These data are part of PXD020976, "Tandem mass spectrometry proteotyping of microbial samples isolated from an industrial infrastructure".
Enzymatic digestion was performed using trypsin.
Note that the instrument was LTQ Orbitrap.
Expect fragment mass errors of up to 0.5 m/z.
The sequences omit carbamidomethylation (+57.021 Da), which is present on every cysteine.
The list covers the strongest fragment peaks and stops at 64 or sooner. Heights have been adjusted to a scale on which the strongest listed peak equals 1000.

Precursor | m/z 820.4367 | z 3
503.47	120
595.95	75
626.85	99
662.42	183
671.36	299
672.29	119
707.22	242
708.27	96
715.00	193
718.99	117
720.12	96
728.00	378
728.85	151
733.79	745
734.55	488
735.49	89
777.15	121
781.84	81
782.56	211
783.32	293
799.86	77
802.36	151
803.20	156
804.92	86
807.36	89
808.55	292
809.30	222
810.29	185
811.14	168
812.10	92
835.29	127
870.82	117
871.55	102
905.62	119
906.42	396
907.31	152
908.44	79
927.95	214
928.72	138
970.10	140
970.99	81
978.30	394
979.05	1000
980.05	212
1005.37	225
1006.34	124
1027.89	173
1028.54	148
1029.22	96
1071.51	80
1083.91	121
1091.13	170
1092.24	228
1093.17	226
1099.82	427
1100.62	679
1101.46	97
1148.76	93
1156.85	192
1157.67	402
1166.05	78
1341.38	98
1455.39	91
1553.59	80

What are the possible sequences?
LFGSVTNHDIADALVAQGFKVEK (confidence 99%)

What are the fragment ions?
626.85 -> b12-H2O^2+ | 662.42 -> b13-H2O^2+ | 671.36 -> b13^2+ | 707.22 -> y6 | 708.27 -> y6 13C | 728.00 -> b14^2+ | 733.79 -> y21^3+ | 802.36 -> y15^2+ | 835.29 -> y7 | 870.82 -> y16^2+ | 905.62 -> b18^2+ | 906.42 -> y8 | 907.31 -> y8 13C | 927.95 -> y17^2+ | 978.30 -> y18^2+ | 979.05 -> b19^2+ | 1005.37 -> y9 | 1006.34 -> y9 13C | 1027.89 -> y19^2+ | 1071.51 -> y20^2+ | 1099.82 -> y21^2+ | 1156.85 -> b22^2+ | 1341.38 -> b13 | 1553.59 -> b15

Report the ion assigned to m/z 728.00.
Peak at m/z 728.00, assigned b14^2+: the first 14 residues (LFGSVTNHDIADAL), charge 2+.

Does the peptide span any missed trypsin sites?
1; cleavage was missed after K20.

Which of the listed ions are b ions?
b13, b14, b15, b18, b19 and b22.